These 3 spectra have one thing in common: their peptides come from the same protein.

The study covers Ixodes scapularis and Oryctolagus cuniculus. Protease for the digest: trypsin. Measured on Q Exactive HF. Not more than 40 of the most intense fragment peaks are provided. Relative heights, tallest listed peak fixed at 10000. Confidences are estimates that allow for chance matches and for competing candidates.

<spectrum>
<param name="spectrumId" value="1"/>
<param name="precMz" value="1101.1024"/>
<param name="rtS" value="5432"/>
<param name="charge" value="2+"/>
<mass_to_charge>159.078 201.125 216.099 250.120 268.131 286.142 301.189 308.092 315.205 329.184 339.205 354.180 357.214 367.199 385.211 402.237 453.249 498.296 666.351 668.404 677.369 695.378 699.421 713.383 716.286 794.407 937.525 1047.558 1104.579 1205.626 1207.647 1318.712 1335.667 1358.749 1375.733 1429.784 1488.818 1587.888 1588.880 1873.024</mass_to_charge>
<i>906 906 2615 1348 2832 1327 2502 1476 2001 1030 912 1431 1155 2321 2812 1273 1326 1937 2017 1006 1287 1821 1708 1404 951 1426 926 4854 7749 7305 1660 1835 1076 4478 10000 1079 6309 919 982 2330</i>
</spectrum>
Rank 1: TGGIPSTVIGLTGPGVQYTSPAK
ID confidence: 0.99
Peak labels: 159.078 [b2+]; 201.125 [y2-NH3+]; 216.099 [b3+]; 268.131 [internal PST-H2O]; 286.142 [internal PST]; 301.189 [a4+]; 315.205 [y3+]; 329.184 [b4+]; 385.211 [y4-NH3+]; 402.237 [y4+]; 498.296 [internal PSTVI]; 666.351 [y6+]; 695.378 [b8-H2O+]; 713.383 [b8+]; 794.407 [y7+]; 1047.558 [y10+]; 1104.579 [y11+]; 1205.626 [y12+]; 1318.712 [y13+]; 1375.733 [y14+]; 1488.818 [y15+]; 1587.888 [y16+]; 1588.880 [y16+ isotope]; 1873.024 [y19+]

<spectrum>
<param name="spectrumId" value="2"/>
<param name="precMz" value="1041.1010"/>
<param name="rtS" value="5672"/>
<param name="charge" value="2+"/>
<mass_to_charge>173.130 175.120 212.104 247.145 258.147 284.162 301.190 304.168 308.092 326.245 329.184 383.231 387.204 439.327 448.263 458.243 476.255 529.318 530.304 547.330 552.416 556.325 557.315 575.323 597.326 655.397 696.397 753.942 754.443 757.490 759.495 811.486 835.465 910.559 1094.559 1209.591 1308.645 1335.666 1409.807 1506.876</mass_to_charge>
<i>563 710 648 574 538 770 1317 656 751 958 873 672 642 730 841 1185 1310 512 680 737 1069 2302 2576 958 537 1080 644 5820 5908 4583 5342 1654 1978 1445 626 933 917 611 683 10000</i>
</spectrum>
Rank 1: ATGVFVPPTTTVVGVVPGVQR
ID confidence: 0.99
Peak labels: 175.120 [y1+]; 212.104 [b3-H2O+]; 247.145 [internal VF]; 258.147 [internal TGV]; 301.190 [a4+]; 304.168 [internal GVF]; 329.184 [b4+]; 458.243 [b5-H2O+]; 476.255 [b5+]; 547.330 [y11-NH3++]; 556.325 [y5+]; 557.315 [b6-H2O+]; 575.323 [b6+]; 597.326 [internal PPTTTV]; 655.397 [y6+]; 753.942 [y15++]; 754.443 [y15++ isotope]; 811.486 [y8+]; 910.559 [y9+]; 1506.876 [y15+]

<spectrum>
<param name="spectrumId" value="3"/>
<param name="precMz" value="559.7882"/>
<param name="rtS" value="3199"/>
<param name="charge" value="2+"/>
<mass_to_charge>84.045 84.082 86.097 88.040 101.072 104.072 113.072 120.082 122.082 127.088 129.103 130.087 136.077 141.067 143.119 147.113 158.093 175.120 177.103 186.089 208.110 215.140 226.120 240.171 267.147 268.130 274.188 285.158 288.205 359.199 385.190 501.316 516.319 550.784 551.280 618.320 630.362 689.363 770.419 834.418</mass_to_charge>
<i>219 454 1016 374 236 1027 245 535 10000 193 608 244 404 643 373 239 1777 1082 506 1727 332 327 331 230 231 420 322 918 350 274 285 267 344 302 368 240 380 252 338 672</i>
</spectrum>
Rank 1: NAVGM(ox)ENVLR
ID confidence: 0.99
Peak labels: 84.045 [immonium E-H2O]; 86.097 [immonium L/I]; 158.093 [a2+]; 175.120 [y1+]; 186.089 [b2+]; 267.147 [b3-H2O+]; 268.130 [b3-NH3+]; 285.158 [b3+]; 288.205 [y2+]; 501.316 [y4+]; 550.784 [parent-H2O++]; 551.280 [parent-NH3++]; 630.362 [y5+]; 770.419 [y7-CH4SO+]; 834.418 [y7+]

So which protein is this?
BIGH3, putative (IscW_ISCW012691, B7QGG3, Ixodes scapularis).

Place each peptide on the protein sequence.
ATGVFVPPTTTVVGVVPGVQR (69-89), TGGIPSTVIGLTGPGVQYTSPAK (122-144), NAVGMENVLR (332-341).

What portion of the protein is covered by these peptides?
Coverage: 54 of 413 residues, 13%.